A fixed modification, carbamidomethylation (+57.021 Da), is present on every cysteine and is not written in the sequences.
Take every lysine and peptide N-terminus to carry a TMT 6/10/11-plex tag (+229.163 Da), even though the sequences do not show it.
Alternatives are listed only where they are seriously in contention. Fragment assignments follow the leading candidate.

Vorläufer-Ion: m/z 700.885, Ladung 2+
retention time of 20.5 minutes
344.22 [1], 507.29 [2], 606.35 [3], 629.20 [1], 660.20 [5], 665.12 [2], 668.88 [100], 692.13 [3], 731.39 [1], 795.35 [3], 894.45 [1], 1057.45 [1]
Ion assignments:
  795.35 y5+
  894.45 y6+ +V
  344.22 b1+ +N
  507.29 b2+ +Y
  606.35 b3+ +V
  692.13 precursor-H2O++
Candidate peptides:
1) NYVGTNM(+15.99)K (90%)
Modifications: oxidation on M7
Calculated mass: 1399.7535 Da
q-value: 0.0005
Protein's organism: Homo sapiens
Observed mass: 1399.755 Da
Order not fixed by the main ion series: G4-K8

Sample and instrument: This sample is of Homo sapiens origin. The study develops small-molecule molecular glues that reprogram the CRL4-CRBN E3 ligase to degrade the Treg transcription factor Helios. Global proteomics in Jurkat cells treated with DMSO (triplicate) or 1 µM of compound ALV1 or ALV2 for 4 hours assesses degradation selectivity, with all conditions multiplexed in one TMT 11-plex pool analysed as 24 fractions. Recorded for this sample: run type: fraction series; strain: Jurkat; material: cells; health: T-cell acute lymphoblastic leukemia cell line; time: 4 hours; tmt channels: vehicle (DMSO) x3, ALV1 1 µM, ALV2 1 µM; fraction: 2. The sample was digested using trypsin. Instrument: Orbitrap Fusion Lumos; fragmentation: CID. The fragment scans are low resolution (about ±0.5 m/z).